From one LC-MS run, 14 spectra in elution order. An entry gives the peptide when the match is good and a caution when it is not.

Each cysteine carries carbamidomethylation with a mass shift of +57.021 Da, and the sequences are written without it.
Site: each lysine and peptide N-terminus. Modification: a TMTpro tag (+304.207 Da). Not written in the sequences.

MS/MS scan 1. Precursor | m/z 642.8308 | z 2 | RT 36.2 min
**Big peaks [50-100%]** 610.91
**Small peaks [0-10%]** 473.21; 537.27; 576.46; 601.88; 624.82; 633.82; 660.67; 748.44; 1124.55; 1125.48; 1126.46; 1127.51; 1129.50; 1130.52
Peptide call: SIAGDM[+15.9949]GSAR 90%
Modifications: oxidation on M6 | Neutral mass: 1283.647 Da
Fragment ions: y5 537.27, b3 576.46, precursor-H2O(2+) 633.82, b5 748.44

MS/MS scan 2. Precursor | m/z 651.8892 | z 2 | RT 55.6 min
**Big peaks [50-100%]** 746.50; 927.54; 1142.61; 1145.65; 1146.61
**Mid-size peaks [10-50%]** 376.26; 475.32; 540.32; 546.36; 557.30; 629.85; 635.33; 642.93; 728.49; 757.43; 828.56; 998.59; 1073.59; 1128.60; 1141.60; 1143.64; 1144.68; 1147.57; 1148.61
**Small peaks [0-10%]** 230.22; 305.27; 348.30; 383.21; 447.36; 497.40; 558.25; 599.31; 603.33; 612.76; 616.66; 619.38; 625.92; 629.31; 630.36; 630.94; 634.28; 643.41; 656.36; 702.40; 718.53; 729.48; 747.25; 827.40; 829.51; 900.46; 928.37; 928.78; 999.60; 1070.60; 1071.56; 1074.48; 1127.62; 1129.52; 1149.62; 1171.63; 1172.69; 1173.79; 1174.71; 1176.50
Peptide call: AVATVPGVER 99%
Modifications: only the fixed ones | Neutral mass: 1301.764 Da
Fragment ions: a1 348.30, b1 376.26, a2 447.36, b2 475.32, y5-NH3 540.32, b3 546.36, y5 557.30, y5 isotope 558.25, a4 619.38, b4-H2O 629.31, precursor-H2O(2+) 642.93, y6 656.36, a5 718.53, b5-H2O 728.49, b5-H2O isotope 729.48, b5 746.50, y7 757.43, y8 828.56, y8 isotope 829.51, b7 900.46, y9 927.54, y9 isotope 928.37, b8 999.60, b9 1128.60, b9 isotope 1129.52

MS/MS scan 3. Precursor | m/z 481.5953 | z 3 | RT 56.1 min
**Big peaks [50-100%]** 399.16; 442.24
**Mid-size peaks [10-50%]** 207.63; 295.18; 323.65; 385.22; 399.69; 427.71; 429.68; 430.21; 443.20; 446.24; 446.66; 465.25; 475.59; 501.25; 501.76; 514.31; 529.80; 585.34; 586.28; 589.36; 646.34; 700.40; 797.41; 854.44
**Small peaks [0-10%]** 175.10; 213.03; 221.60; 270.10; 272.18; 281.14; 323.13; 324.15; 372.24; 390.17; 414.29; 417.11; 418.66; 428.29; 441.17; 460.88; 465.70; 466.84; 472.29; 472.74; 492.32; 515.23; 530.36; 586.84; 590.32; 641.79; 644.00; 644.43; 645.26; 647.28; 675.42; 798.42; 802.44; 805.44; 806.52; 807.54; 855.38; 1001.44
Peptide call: HFGPDAELPR 99%
Modifications: only the fixed ones | Neutral mass: 1441.764 Da
Fragment ions: y1 175.10, b1(2+) 221.60, y2 272.18, b2(2+) 295.18, b3(2+) 323.65, b4(2+) 372.24, y3 385.22, y7(2+) 399.16, a1 414.29, y8(2+) 427.71, b5(2+) 429.68, b1 442.24, b1 isotope 443.20, b6(2+) 465.25, precursor-H2O(3+) 475.59, y9(2+) 501.25, y4 514.31, y4 isotope 515.23, b7(2+) 529.80, y5 585.34, b2 589.36, b2 isotope 590.32, b3 646.34, b3 isotope 647.28, y6 700.40, y7 797.41, y7 isotope 798.42, y8 854.44, y8 isotope 855.38, y9 1001.44

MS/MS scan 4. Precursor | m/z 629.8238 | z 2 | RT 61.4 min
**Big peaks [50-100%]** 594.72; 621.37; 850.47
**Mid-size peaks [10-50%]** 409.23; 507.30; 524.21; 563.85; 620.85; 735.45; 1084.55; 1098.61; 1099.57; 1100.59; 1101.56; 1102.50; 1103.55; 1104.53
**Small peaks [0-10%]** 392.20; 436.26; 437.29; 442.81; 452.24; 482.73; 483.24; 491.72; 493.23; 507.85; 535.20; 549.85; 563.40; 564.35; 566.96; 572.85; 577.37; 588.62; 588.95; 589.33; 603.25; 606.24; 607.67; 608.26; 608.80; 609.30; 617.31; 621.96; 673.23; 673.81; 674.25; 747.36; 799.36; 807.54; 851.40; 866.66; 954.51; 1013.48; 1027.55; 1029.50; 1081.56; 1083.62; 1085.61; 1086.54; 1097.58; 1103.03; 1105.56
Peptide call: GMLEDYAR 99%
Modifications: only the fixed ones | Neutral mass: 1257.633 Da
Fragment ions: y3-NH3 392.20, y3 409.23, b2 493.23, y4-NH3 507.30, y4 524.21, precursor-H2O(2+) 620.85, b4 735.45, b5 850.47, b5 isotope 851.40, b6 1013.48, b7 1084.55, b7 isotope 1085.61

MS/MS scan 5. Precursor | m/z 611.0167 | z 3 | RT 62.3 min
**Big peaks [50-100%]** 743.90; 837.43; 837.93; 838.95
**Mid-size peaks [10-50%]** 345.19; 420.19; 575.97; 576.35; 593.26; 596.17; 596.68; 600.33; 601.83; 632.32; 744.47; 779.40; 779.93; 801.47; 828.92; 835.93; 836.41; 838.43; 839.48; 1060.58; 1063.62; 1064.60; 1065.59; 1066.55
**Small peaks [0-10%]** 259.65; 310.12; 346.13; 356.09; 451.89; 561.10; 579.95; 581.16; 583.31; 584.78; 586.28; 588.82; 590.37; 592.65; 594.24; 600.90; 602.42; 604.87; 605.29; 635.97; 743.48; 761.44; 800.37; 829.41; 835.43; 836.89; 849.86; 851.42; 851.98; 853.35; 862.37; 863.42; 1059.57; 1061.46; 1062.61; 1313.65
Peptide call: GRPLAGLTEATDAVR 99%
Modifications: only the fixed ones | Neutral mass: 1830.028 Da
Fragment ions: b2(2+) 259.65, y3 345.19, y5 561.10, precursor-H2O(3+) 605.29, y6 632.32, b10(2+) 635.97, b12(2+) 743.90, y7 761.44, b13(2+) 779.40, b14(2+) 828.92, y8 862.37, y8 isotope 863.42, y13 1313.65

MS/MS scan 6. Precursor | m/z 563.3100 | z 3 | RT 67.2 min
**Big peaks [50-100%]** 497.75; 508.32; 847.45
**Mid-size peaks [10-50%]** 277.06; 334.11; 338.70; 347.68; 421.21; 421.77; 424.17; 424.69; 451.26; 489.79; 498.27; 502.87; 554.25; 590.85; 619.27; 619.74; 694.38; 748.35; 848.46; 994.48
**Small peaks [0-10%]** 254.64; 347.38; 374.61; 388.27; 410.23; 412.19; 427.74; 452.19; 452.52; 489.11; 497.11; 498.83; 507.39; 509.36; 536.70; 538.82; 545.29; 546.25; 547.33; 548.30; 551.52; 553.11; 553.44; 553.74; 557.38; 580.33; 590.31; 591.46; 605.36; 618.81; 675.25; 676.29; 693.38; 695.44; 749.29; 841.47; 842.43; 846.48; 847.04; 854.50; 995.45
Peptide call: DVDNVFEGGK 99%
Modifications: only the fixed ones | Neutral mass: 1686.908 Da
Fragment ions: y2(2+) 254.64, y4(2+) 347.68, y5-H2O(2+) 412.19, y5(2+) 421.21, b5(2+) 424.17, y1 451.26, y1 isotope 452.19, b6(2+) 497.75, y2 508.32, y2 isotope 509.36, b8(2+) 590.85, b9(2+) 619.27, y4 694.38, y4 isotope 695.44, b4 748.35, b4 isotope 749.29, y5 841.47, y5 isotope 842.43, b5 847.45, b5 isotope 848.46, b6 994.48, b6 isotope 995.45

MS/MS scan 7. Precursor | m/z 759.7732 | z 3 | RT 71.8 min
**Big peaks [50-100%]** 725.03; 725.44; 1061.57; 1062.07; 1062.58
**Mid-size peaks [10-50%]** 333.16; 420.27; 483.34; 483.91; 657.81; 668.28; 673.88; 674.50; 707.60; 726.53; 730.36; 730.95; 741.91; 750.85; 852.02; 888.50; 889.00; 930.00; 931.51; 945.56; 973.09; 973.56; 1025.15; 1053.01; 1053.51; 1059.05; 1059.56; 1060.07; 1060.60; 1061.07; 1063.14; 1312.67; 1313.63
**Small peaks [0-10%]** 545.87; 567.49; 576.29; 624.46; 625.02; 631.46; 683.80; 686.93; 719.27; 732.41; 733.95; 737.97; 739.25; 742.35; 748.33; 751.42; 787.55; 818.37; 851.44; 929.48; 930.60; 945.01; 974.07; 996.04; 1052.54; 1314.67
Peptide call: DLKPANVLLEQDTGR 90%
Modifications: only the fixed ones | Neutral mass: 2276.298 Da
Fragment ions: y3 333.16, b1 420.27, b3(2+) 483.34, b5(2+) 567.49, y5 576.29, b6(2+) 624.46, b7(2+) 673.88, b8(2+) 730.95, y7 818.37, b10(2+) 851.44, y14(2+) 930.00, y8 931.51, b12(2+) 973.56, b14(2+) 1052.54, y12 1312.67

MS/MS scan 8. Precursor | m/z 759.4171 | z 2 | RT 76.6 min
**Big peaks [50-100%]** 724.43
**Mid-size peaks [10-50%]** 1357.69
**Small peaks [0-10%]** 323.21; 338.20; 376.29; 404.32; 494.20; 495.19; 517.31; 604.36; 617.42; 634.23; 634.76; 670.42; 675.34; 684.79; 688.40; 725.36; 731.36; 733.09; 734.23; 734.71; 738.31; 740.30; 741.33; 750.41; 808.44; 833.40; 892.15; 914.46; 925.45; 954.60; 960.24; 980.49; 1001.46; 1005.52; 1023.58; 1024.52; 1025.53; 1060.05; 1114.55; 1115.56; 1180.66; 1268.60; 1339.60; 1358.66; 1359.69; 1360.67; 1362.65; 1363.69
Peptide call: VLSGFATAEYR 90%
Modifications: only the fixed ones | Neutral mass: 1516.820 Da
Fragment ions: y2 338.20, b1 404.32, precursor-H2O(2+) 750.41, y9 1001.46, a8 1023.58, y10 1114.55, y10 isotope 1115.56, b9 1180.66

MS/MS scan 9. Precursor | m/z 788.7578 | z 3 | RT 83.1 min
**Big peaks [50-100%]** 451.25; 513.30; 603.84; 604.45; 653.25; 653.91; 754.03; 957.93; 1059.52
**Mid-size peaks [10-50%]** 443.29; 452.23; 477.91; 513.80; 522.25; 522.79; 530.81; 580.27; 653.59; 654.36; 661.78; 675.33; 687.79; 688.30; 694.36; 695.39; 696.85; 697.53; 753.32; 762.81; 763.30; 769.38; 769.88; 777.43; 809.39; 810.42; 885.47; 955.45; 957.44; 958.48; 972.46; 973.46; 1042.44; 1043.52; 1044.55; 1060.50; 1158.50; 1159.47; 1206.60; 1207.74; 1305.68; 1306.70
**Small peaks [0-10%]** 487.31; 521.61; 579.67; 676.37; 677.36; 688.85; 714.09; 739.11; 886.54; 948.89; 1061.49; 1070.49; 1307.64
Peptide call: LAEGPLSAYVSYDNEK 99%
Modifications: only the fixed ones | Neutral mass: 2363.252 Da
Fragment ions: y1 451.25, y1 isotope 452.23, b8-H2O(2+) 513.30, b8(2+) 522.25, y7(2+) 579.67, y2 580.27, b9(2+) 603.84, b10(2+) 653.25, y8(2+) 661.78, b4 675.33, y3-NH3 677.36, y9-H2O(2+) or b11-H2O(2+) 687.79, y3 694.36, y3 isotope 695.39, y9(2+) or b11(2+) 696.85, b12-H2O(2+) 769.38, y4 809.39, y4 isotope 810.42, b6 885.47, b6 isotope 886.54, y5-NH3 955.45, b15(2+) 957.93, y5 972.46, y5 isotope 973.46, y6-NH3 1042.44, b8 1043.52, b8 isotope 1044.55, y6 1059.52, y6 isotope 1060.50, y7 1158.50, b9 1206.60, b9 isotope 1207.74, b10 1305.68

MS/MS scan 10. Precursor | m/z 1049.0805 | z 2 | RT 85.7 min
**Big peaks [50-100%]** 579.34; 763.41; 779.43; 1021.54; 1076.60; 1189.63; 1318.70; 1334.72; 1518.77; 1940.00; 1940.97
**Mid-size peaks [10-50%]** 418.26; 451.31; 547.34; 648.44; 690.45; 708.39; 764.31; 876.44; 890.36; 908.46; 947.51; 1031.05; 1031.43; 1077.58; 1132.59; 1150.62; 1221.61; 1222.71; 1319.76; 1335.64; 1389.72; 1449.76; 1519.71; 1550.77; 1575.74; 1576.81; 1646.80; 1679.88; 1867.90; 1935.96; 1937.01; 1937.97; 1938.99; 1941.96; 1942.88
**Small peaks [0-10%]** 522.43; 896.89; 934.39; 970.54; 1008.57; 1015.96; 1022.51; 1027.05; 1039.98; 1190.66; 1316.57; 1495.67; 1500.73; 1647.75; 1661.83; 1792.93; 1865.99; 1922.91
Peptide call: LETDLAELEAEGAK 99%
Modifications: only the fixed ones | Neutral mass: 2096.146 Da
Fragment ions: b1 418.26, y1 451.31, y2 522.43, b2 547.34, y3 579.34, b3 648.44, y4-H2O 690.45, y4 708.39, b4 763.41, b4 isotope 764.31, y5 779.43, b5 876.44, y6 908.46, b6 947.51, y7 1021.54, y7 isotope 1022.51, precursor-H2O(2+) 1039.98, b7 1076.60, b7 isotope 1077.58, y8-H2O 1132.59, y8 1150.62, b8 1189.63, b8 isotope 1190.66, y9 1221.61, y9 isotope 1222.71, y10-H2O 1316.57, b9 1318.70, b9 isotope 1319.76, y10 1334.72, y10 isotope 1335.64, b10 1389.72, y11 1449.76, b11-H2O 1500.73, b11 1518.77, b11 isotope 1519.71, y12 1550.77, b12 1575.74, b12 isotope 1576.81, b13 1646.80, b13 isotope 1647.75, y13-H2O 1661.83, y13 1679.88

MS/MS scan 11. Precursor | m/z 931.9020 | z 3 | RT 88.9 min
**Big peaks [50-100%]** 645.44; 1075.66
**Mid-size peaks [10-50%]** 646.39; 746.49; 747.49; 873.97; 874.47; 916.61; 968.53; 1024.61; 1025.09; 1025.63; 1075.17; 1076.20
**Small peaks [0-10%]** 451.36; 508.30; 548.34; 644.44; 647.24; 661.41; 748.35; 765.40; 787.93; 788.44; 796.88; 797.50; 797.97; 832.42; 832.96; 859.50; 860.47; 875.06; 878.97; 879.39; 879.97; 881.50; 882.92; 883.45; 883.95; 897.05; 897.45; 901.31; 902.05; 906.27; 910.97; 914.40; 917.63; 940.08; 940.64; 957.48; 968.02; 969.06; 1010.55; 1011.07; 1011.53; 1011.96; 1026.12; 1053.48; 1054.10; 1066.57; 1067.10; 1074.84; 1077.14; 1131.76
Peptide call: LKEQVDATVATLGITPPK 99%
Modifications: only the fixed ones | Neutral mass: 2792.684 Da
Fragment ions: y1 451.36, y2 548.34, y3 645.44, y3 isotope 646.39, y4 746.49, y5 859.50, y5 isotope 860.47, b11-H2O(2+) 873.97, y6 916.61, b13(2+) 968.53, b14(2+) 1025.09, b15(2+) 1075.17

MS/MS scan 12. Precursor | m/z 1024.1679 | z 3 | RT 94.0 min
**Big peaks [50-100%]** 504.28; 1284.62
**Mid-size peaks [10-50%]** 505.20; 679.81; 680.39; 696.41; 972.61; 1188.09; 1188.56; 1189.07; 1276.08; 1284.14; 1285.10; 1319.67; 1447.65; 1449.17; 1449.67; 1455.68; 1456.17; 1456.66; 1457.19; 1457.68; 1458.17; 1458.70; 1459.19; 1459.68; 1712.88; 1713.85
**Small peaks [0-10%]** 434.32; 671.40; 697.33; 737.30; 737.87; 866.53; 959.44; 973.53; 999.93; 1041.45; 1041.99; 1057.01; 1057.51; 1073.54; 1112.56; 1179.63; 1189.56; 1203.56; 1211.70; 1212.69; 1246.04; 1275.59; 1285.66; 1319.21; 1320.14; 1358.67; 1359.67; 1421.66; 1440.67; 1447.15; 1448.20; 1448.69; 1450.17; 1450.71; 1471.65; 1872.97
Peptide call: EFDLGFVVWAEDRENGPVSDGGSQR 99%
Modifications: only the fixed ones | Neutral mass: 3069.482 Da
Fragment ions: b1 434.32, y5 504.28, y5 isotope 505.20, y13(2+) 679.81, b3 696.41, b3 isotope 697.33, y14(2+) 737.30, b5 866.53, y10 959.44, y11 1073.54, b7 1112.56, y22(2+) 1188.56, b8 1211.70, y23(2+) 1246.04, b20-NH3(2+) or b20-H2O(2+) 1275.59, b20(2+) 1284.62, y24(2+) 1319.21, y13 1358.67, y13 isotope 1359.67, b24(2+) 1449.17, y14-H2O 1455.68, b12 1712.88

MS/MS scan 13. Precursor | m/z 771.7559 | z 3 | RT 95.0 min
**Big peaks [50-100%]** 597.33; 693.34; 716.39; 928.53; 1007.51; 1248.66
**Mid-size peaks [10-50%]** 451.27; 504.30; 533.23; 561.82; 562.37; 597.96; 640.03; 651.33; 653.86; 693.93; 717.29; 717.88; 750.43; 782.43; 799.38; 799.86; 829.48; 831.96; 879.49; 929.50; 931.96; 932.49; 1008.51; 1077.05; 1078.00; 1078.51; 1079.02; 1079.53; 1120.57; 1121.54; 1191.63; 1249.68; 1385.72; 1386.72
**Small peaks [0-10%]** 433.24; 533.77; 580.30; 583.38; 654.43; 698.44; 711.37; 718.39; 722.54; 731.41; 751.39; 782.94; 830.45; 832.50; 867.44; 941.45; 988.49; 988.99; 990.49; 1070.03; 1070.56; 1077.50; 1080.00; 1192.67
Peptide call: QAPDLVHGAIQEVAELYR 99%
Modifications: only the fixed ones | Neutral mass: 2312.246 Da
Fragment ions: y3 451.27, b2 504.30, b7(2+) or y14(3+) 533.23, b8(2+) 561.82, y4 580.30, b3-H2O 583.38, b9(2+) 597.33, y5 651.33, b10(2+) 653.86, y12(2+) 693.34, b4-H2O 698.44, b4 716.39, b4 isotope 717.29, b11(2+) 717.88, y6 750.43, y6 isotope 751.39, b12(2+) 782.43, y14(2+) 799.38, b5 829.48, b5 isotope 830.45, b13(2+) 831.96, b14(2+) 867.44, y7 879.49, b6 928.53, b6 isotope 929.50, b15(2+) or y17-H2O(2+) 931.96, y17(2+) 941.45, b16(2+) 988.49, y8-NH3 990.49, y8 1007.51, y8 isotope 1008.51, b17(2+) 1070.03, y9 1120.57, y9 isotope 1121.54, y10 1191.63, y10 isotope 1192.67, y11 1248.66, y11 isotope 1249.68, y12 1385.72, y12 isotope 1386.72

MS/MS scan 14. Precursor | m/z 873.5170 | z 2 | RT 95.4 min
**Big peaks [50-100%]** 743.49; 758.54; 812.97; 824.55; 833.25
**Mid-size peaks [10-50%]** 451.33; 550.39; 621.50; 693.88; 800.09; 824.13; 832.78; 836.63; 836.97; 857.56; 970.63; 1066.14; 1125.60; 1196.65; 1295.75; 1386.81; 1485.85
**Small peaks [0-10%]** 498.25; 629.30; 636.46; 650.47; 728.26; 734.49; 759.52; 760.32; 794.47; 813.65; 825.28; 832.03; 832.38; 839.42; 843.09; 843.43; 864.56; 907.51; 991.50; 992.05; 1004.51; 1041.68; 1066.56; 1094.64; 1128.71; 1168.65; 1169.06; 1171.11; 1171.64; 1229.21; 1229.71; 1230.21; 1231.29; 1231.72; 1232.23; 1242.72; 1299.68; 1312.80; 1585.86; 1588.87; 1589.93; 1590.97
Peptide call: PLRAGEIFAALQR 60%
Neutral mass: 1745.019 Da
Fragment ions: b9-H2O(2+) 621.50, precursor-H2O(2+) 864.56, y9 1004.51, b7 1041.68, b8-NH3 1171.64, b9-NH3 1242.72, b10-H2O 1312.80

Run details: The biological source of the sample is Streptomyces formicae. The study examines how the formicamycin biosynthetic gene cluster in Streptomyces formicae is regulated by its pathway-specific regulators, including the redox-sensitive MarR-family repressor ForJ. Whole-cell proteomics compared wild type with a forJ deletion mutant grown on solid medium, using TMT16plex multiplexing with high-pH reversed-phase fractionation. Recorded for this sample: material: whole-cell biomass; medium: SFM agar; time: 5 days growth. Proteins were proteolysed with trypsin. Instrument used: Orbitrap Eclipse. Fragmentation used: CID. The fragment scans are low resolution (about ±0.5 m/z).